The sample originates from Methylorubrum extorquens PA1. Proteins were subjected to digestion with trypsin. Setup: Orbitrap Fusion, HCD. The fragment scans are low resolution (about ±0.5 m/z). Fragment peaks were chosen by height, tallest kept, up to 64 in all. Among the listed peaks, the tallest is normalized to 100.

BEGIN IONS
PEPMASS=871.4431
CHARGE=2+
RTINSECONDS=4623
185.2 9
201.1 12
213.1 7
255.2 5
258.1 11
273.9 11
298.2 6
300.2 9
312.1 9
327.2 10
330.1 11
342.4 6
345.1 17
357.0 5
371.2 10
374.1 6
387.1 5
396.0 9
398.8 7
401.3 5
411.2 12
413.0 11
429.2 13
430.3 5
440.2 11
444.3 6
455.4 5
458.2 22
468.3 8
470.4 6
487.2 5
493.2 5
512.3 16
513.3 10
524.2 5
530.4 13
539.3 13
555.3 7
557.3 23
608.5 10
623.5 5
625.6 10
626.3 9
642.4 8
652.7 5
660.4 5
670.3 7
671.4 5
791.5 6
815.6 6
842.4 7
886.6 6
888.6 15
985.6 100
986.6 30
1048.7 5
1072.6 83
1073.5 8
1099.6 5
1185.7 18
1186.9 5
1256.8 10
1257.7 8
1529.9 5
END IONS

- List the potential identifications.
  1) VLSGEAISPPPAWMMR (very high)

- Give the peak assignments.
  985.6 [y(8)] | 1072.6 [y(9)] | 986.6 [y(8) 13C] | 557.3 [b(6)] | 1185.7 [y(10)] | 888.6 [y(7)] | 539.3 [b(6)-H2O] | 1256.8 [y(11)] | 300.2 [b(3)] | 185.2 [a(2)] | 1257.7 [y(11) 13C] | 642.4 [a(7)] | 1073.5 [y(9) 13C] | 468.3 [b(5)-H2O] | 670.3 [b(7)] | 791.5 [y(6)] | 493.2 [y(8)(2+)] | 623.5 [y(4)] | 1048.7 [b(11)] | 1529.9 [y(14)]

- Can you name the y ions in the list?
  y4, y6, y7, y8, y9, y10, y11 and y14.

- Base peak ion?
  m/z 985.6 is identified as y(8), representing the last 8 residues (PPPAWMMR), charge 1+.

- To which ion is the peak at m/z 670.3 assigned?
  The annotation at m/z 670.3 is b(7), which stands for the first 7 residues (VLSGEAI), charge 1+.

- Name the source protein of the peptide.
  Uroporphyrinogen decarboxylase (hemE, A0AAX3WLZ1), residues 18 to 33.